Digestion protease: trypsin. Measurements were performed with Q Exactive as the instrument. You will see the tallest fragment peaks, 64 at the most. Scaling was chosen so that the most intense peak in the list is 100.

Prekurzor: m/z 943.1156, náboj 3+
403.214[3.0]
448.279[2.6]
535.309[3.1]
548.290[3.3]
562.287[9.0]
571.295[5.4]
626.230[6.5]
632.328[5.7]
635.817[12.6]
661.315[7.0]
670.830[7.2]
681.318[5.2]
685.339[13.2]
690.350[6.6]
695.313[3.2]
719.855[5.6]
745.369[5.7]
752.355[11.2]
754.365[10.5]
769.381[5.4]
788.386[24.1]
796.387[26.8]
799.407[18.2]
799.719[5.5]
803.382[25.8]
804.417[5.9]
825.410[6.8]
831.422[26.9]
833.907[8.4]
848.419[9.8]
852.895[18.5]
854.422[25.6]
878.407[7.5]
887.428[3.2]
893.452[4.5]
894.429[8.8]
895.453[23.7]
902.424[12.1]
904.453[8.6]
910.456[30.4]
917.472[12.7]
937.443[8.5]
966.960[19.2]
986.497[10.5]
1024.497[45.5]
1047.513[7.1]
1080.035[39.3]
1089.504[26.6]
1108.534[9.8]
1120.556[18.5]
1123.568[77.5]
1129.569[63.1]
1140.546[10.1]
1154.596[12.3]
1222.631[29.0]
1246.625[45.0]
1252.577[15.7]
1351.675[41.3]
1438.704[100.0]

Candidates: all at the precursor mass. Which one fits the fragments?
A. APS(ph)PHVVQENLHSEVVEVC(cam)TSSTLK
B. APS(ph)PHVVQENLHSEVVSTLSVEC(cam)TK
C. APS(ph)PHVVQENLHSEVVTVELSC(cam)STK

Pick A, APS(ph)PHVVQENLHSEVVEVC(cam)TSSTLK.

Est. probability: 99%
Fragment ions: 448.279 y4; 535.309 y5; 562.287 y10++; 571.295 b6-H3PO4; 695.313 b12++; 719.855 y13++; 754.365 b14-H3PO4++; 788.386 y14++; 796.387 y7; 831.422 y22+++; 852.895 b15++; 895.453 y8; 902.424 b16++; 910.456 precursor-H3PO4+++; 937.443 precursor-NH3+++; 1024.497 y9; 1047.513 b19-H3PO4++; 1080.035 y19++; 1120.556 y20-H2O++; 1123.568 y10; 1129.569 y20++; 1154.596 b11-H3PO4; 1222.631 y11; 1246.625 y22++; 1252.577 b11; 1351.675 y12; 1438.704 y13